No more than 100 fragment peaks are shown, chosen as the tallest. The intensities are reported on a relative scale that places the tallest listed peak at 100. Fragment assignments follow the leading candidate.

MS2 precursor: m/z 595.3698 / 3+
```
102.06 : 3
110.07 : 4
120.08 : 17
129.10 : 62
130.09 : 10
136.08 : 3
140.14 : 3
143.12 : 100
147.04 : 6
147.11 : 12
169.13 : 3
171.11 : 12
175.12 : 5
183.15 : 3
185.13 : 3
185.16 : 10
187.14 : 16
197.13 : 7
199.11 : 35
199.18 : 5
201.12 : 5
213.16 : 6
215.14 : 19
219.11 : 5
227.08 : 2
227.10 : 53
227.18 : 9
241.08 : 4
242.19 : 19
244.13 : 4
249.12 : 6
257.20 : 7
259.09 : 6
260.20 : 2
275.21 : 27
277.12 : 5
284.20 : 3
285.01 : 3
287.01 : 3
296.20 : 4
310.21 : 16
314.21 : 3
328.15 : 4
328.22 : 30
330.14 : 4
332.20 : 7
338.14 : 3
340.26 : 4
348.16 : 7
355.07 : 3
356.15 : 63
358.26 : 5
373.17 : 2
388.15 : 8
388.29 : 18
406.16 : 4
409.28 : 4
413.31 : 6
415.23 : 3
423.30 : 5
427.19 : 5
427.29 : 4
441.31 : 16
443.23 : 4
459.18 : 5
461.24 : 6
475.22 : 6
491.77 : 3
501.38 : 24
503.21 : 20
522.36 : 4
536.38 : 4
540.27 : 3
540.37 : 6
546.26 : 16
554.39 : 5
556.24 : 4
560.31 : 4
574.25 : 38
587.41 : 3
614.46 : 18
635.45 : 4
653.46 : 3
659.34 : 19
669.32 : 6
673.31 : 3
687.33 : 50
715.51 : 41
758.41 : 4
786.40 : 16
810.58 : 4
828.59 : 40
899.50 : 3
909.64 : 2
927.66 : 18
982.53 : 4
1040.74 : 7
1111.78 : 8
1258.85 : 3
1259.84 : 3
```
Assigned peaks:
- y1 +K, 147.11
- y2 +K, 275.21
- y3 +L, 388.29
- y4 +L, 501.38
- y5 +L, 614.46
- y6 +T, 715.51
- y6^2+, 358.26
- y7 +L, 828.59
- y8 +V, 927.66
- y9 +L, 1040.74
- y10 +A, 1111.78
- y11 +F, 1258.85
- b2 +GL, 171.11
- y1-H2O, 129.10
- y1-NH3, 130.09
- y2-H2O, 257.20
- y7-H2O, 810.58
- y8-H2O, 909.64
- a2, 143.12
- int(ALV), 284.20
- int(VLT-H2O), 296.20
- int(LTL-H2O), 310.21
- int(VLT), 314.21
- int(LTL), 328.22
- int(EFA-H2O), 330.14
- int(FAL), 332.20
- int(PEE-H2O), 338.14
- int(LLL), 340.26
- int(EFA), 348.16
- int(PEE), 356.15
- int(EEF-H2O), 388.15
- int(EEF), 406.16
- int(LVLT), 427.29
- int(LTLL), 441.31
- int(EFAL), 461.24
- int(PEEF), 503.21
- int(PEEFA), 574.25
- int(PEEFAL), 687.33
- immonium E, 102.06
- immonium F, 120.08
Top candidate: GLPEEFALVLTLLLKK
Probability correct: 99%
Alternatives: none
Calculated mass: 1783.0859 Da; Precursor mass error: +0.9 ppm; Explained intensity: 64%; Bonds covered: 12 of 15; Protein match: Collagen alpha-1(XVI) chain (COL16A1, Q07092); Precursor neutral mass: 1783.088 Da

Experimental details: The material is from Homo sapiens. Sample details: material: fibroblast cells; treatment: interleukin 1-beta; extract: nuclear protein fraction; method: data-dependent LC-MS/MS, Q Exactive, label-free. Cleavage enzyme: trypsin. Fragmentation mode: HCD.